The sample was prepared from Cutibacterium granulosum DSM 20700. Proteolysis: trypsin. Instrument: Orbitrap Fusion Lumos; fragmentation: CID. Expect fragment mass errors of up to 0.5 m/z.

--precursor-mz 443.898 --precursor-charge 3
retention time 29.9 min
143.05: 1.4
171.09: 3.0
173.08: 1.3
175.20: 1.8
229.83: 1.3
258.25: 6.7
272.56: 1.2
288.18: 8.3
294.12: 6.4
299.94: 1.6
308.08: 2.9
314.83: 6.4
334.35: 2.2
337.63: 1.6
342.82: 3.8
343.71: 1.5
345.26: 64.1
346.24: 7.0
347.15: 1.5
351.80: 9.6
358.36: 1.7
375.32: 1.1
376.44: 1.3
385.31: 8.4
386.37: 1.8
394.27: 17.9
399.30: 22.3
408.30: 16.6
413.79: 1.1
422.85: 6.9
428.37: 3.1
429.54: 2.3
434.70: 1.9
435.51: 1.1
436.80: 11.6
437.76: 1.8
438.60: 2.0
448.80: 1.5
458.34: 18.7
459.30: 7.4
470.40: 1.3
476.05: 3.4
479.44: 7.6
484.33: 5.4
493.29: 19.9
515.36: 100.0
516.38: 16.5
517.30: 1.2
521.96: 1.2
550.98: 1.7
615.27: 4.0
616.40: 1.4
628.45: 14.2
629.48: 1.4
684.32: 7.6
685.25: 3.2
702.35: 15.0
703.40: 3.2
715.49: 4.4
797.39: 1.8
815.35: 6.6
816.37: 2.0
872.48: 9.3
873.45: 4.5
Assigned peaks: 288.18 = y2; 345.26 = y3; 458.34 = y4; 515.36 = y5; 258.25 = y5^2+; 628.45 = y6; 314.83 = y6^2+; 715.49 = y7; 615.27 = b5; 702.35 = b6; 351.80 = b6^2+; 815.35 = b7; 408.30 = b7^2+; 872.48 = b8; 436.80 = b8^2+; 493.29 = b9^2+; 684.32 = b6-H2O; 399.30 = b7-H2O^2+; 484.33 = b9-H2O^2+; 459.30 = y4 M+1; 516.38 = y5 M+1; 616.40 = b5 M+1; 629.48 = y6 M+1; 703.40 = b6 M+1; 816.37 = b7 M+1; 873.45 = b8 M+1
What it could be:
1. MM(ox)HQASIGLGIR | 60%
2. M(ox)MHQASIGLGIR | 40%
These differ only in where the modification sits.
Protein: N5-carboxyaminoimidazole ribonucleotide synthase (purK, A0A9X5LRX1)
Precursor neutral mass: 1328.672 Da